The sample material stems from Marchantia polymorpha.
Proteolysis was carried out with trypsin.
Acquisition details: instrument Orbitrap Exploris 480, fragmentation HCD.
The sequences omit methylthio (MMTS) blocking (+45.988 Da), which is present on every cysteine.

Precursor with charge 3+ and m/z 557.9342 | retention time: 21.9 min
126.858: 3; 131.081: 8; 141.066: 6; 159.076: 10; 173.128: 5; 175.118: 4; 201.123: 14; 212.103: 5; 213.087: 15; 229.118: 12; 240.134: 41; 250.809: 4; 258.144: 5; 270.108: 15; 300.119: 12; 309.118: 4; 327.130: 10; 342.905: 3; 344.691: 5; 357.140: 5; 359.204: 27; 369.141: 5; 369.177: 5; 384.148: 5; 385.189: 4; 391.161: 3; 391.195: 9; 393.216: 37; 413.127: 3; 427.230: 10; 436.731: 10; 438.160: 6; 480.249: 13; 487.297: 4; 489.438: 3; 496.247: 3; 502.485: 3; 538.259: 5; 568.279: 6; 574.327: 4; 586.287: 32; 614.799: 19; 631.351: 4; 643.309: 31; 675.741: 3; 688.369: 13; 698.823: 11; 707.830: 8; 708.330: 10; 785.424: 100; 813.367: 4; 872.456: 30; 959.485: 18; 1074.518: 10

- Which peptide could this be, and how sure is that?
  GTVEGGPDSSPGGSKPSR
How sure: secure, 99%

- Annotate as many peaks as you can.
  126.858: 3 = n/a; 131.081: 8 = a2; 141.066: 6 = b2-H2O; 159.076: 10 = b2; 173.128: 5 = TV-CO internal; 175.118: 4 = y1; 201.123: 14 = TV internal; 212.103: 5 = GGP internal; 213.087: 15 = PD internal; 229.118: 12 = VE internal; 240.134: 41 = b3-H2O; 250.809: 4 = n/a; 258.144: 5 = b3; 270.108: 15 = GPD internal; 300.119: 12 = PDS internal; 309.118: 4 = n/a; 327.130: 10 = GGPD internal; 342.905: 3 = n/a; 344.691: 5 = y7++; 357.140: 5 = GPDS internal; 359.204: 27 = y3; 369.141: 5 = n/a; 369.177: 5 = b4-H2O; 384.148: 5 = n/a; 385.189: 4 = n/a; 391.161: 3 = n/a; 391.195: 9 = n/a; 393.216: 37 = y8++; 413.127: 3 = n/a; 427.230: 10 = PGGSK internal; 436.731: 10 = y9++; 438.160: 6 = n/a; 480.249: 13 = y10++; 487.297: 4 = y4; 489.438: 3 = n/a; 496.247: 3 = n/a; 502.485: 3 = n/a; 538.259: 5 = n/a; 568.279: 6 = n/a; 574.327: 4 = y5; 586.287: 32 = y12++; 614.799: 19 = y13++; 631.351: 4 = y6; 643.309: 31 = y14++; 675.741: 3 = n/a; 688.369: 13 = y7; 698.823: 11 = y15-H2O++; 707.830: 8 = y15++; 708.330: 10 = y15++ isotope; 785.424: 100 = y8; 813.367: 4 = n/a; 872.456: 30 = y9; 959.485: 18 = y10; 1074.518: 10 = y11

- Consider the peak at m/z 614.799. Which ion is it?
  The m/z 614.799 peak is y13++, meaning the last 13 residues (GPDSSPGGSKPSR), charge 2+.